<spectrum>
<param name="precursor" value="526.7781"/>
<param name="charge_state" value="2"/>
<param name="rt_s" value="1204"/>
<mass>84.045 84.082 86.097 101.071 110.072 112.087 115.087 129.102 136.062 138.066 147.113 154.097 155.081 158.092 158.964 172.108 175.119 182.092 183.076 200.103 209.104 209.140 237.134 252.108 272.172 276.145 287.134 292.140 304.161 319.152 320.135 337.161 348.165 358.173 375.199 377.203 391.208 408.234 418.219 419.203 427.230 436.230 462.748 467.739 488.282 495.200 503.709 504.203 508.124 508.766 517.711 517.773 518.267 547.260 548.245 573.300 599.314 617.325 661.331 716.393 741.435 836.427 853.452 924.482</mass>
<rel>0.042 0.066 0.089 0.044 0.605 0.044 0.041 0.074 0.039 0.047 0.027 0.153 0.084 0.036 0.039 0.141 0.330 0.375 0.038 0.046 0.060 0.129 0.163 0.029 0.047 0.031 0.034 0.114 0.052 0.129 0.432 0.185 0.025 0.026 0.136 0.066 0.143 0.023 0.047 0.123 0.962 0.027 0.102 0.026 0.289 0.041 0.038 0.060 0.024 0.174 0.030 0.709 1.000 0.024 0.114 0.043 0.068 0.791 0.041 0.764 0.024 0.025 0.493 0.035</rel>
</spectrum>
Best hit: QAHVELAER
Certainty: 99%
Molecular formula: C44H73N15O15
Theoretical neutral mass: 1051.5411 Da
Mass error: +0.6 ppm
Share of listed intensity explained: 86%
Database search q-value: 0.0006
Protein match: DNA polymerase delta catalytic subunit (POLD1, P28340)
Organism: Homo sapiens
Observed mass: 1051.542 Da
Order not shown by the fragments: none
Fragment matches: [(84.045, "Imm-E-H2O"), (86.097, "Imm-L/I"), (101.071, "a1"), (110.072, "Imm-H"), (112.087, "Imm-R-NH3"), (158.092, "y1-NH3"), (172.108, "a2"), (175.119, "y1"), (182.092, "b2-H2O"), (183.076, "b2-NH3"), (200.103, "b2"), (209.104, "int AH"), (209.140, "int HV-CO"), (237.134, "int HV"), (287.134, "y2-NH3"), (304.161, "y2"), (319.152, "b3-H2O"), (320.135, "b3-NH3"), (337.161, "b3"), (358.173, "y3-NH3"), (375.199, "y3"), (408.234, "a4"), (418.219, "b4-H2O"), (419.203, "b4-NH3"), (427.230, "y7²⁺"), (436.230, "b4"), (462.748, "y8²⁺"), (488.282, "y4"), (517.773, "prec-H2O²⁺"), (518.267, "prec-NH3²⁺"), (547.260, "b5-H2O"), (548.245, "b5-NH3"), (599.314, "y5-H2O"), (617.325, "y5"), (661.331, "b6-NH3"), (716.393, "y6"), (836.427, "y7-NH3"), (853.452, "y7"), (924.482, "y8")]

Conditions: The biological source of the sample is Homo sapiens. Experimental condition: strain: HEK293T; material: cells; extract: GST-linear TUBE pulldown, in-gel tryptic digest. enzyme=trypsin. Tandem mass spectra were obtained on Q Exactive by means of HCD fragmentation.